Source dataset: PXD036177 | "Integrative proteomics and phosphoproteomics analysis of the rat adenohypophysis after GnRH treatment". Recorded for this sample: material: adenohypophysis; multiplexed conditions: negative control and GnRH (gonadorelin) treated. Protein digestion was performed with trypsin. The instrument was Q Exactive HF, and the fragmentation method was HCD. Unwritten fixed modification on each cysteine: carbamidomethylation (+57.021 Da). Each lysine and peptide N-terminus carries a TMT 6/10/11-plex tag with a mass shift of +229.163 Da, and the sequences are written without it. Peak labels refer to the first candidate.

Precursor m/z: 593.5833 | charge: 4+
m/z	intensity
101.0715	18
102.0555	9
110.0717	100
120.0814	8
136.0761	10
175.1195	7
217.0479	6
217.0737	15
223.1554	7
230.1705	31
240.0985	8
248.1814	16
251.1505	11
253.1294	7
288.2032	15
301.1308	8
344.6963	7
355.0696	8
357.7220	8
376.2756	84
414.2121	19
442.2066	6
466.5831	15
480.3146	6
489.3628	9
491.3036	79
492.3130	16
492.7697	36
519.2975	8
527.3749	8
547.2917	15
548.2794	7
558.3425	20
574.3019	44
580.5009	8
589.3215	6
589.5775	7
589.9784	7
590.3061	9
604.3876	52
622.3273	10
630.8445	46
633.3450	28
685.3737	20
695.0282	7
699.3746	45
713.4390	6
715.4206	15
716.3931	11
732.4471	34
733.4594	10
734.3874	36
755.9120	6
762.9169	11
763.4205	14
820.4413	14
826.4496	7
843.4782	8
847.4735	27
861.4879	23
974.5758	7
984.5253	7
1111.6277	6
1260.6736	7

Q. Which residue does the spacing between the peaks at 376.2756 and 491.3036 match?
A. Between the peaks lies a gap of 115.0280, matching aspartate (D), for which the residue mass is 115.0269.

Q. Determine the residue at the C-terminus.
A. K, that is, lysine.

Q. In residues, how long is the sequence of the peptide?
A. Peptide length = 16 residues.

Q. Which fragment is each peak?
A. y1 = 376.28, y2 = 491.30, y3 = 604.39, y4 = 732.45, y5 = 861.49, y6 = 974.58, y7 = 1111.63, y10^2 = 762.92, b3 = 519.30, b4 = 633.35, b5 = 734.39, b6 = 847.47, b7 = 984.53, b7^2 = 492.77, b8^2 = 574.30, b9 = 1260.67, b9^2 = 630.84, b10^2 = 699.37, b10^3 = 466.58, b11^2 = 755.91, b12^2 = 820.44, b12^3 = 547.29, b13^3 = 589.98, y4-NH3 = 715.42, y4-H2O^2 = 357.72, y5-H2O = 843.48, b9-NH3^2 = 622.33, precursor-NH3^4 = 589.32, LH-CO internal = 223.16, LH internal = 251.15, HY internal = 301.13, LHY internal = 414.21, imm(Q) = 101.07, imm(E) = 102.06, imm(H) = 110.07, imm(Y) = 136.08, intact tag = 230.17, precursor-NH3^4 isotope = 589.58, y10^2 isotope = 763.42

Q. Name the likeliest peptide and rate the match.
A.
#1 TTSNTLHYIHIEQLDK, probability 0.99